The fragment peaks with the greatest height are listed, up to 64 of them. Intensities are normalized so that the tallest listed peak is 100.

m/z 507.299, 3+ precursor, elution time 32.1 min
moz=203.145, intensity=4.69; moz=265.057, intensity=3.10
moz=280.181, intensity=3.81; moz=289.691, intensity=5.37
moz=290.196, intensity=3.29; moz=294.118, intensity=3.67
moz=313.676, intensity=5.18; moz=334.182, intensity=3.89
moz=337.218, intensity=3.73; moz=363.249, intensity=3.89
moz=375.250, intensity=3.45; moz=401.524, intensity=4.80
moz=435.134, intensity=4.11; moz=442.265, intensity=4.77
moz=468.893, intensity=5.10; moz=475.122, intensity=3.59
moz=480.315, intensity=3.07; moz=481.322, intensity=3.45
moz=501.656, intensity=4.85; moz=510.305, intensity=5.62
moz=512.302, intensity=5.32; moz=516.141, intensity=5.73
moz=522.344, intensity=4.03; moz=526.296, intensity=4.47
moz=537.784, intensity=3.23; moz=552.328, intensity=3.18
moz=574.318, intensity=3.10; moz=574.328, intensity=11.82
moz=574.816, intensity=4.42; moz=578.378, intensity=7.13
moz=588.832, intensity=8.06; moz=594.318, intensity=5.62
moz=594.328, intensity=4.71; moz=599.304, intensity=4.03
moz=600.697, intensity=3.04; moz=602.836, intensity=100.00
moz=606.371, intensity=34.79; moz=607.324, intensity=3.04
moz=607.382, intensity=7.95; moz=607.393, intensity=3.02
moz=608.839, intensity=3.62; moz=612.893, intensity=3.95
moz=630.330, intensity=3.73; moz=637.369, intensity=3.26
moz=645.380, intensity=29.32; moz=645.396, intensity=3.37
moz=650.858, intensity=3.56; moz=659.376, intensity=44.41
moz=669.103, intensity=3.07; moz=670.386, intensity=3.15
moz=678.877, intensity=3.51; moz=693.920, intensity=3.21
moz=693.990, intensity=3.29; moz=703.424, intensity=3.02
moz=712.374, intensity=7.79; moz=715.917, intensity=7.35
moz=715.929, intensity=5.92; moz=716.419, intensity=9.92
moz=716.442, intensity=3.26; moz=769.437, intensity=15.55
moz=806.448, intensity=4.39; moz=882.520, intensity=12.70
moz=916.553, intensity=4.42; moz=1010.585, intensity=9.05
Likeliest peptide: GPRPVVYLQHGLLA
Estimated probability: 99%
Mods: none
Theoretical neutral mass: 1518.8671 Da
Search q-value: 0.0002
Species: Mus musculus
Measured neutral mass: 1518.875 Da
Order not shown by the fragments: G1-V6
Identified fragments: y5 (510.305); b10(2+) (574.318); b10(2+) M+1 (574.816); a6 (578.378); b11-17(2+) (594.318); b11(2+) (602.836); b6 (606.371); b12-17(2+) (650.858); b12(2+) (659.376); b13(2+) (715.917); b13(2+) M+1 (716.419); b7 (769.437); b8 (882.520); b9 (1010.585)

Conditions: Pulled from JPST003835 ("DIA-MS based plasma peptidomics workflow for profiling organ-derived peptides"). The sample under study is from Mus musculus. Peptides analyzed as is, no protease digest. The instrument in this experiment was timsTOF HT.